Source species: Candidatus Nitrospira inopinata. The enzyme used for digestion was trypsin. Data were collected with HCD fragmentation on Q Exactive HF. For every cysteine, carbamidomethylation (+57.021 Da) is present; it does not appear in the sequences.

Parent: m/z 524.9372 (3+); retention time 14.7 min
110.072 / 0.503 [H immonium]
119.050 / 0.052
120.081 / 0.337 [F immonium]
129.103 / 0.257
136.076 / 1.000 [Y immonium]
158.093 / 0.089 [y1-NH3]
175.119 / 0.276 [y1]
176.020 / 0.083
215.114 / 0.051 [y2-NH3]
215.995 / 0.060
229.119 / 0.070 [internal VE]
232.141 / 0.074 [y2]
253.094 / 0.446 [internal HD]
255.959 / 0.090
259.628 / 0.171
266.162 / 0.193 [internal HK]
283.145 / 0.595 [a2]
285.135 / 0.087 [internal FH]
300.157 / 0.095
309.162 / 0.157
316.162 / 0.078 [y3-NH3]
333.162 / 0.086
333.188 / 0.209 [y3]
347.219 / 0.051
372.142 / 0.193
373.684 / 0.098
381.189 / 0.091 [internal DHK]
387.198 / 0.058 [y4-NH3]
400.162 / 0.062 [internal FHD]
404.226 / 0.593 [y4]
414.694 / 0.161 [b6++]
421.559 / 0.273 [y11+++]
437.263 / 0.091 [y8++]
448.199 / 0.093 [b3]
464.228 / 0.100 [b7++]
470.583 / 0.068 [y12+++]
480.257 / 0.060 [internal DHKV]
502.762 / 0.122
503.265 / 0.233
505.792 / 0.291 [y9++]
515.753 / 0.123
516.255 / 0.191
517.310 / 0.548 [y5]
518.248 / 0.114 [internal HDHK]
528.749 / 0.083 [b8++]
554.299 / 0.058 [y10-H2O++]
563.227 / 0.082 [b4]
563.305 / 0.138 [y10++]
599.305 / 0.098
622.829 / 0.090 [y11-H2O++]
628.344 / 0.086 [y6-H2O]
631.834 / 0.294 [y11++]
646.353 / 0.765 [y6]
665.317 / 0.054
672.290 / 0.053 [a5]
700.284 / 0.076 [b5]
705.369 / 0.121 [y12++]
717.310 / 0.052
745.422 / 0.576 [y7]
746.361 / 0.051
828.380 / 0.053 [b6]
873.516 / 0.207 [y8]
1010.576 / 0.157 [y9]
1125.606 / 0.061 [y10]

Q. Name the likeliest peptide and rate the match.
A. YFHDHKVEIATGR
Est. probability: 0.99